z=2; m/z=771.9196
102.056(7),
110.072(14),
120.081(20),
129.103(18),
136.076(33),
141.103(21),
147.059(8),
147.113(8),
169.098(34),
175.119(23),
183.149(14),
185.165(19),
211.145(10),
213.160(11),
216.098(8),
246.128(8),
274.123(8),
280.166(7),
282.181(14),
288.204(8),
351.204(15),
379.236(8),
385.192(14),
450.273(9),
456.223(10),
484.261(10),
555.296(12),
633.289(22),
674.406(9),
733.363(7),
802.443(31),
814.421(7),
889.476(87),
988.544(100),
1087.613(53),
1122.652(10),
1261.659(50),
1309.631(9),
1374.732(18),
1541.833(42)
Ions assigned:
102.056: imm. E
141.103: a2
169.098: b2
175.119: y1
183.149: int(PL-CO)
211.145: int(PL)
246.128: int(C[+71.0371]V-CO)
274.123: int(C[+71.0371]V)
282.181: b3
385.192: int(PLC[+71.0371])
484.261: int(PLC[+71.0371]V)
555.296: b5
802.443: y7
889.476: y8
988.544: y9
1087.613: y10
1261.659: y11
1374.732: y12
Ranked matches: {"APLC[+71.0371]VVSGLQEVTR": "leaning"}

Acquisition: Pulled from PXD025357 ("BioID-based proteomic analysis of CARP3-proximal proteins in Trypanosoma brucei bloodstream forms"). The specimen is from Trypanosoma brucei. Conditions of this sample: material: cells; time: bloodstream form. The protease here was trypsin. Note that the instrument was Q Exactive. The software merged each recognised isotope cluster into one peak at charge 1.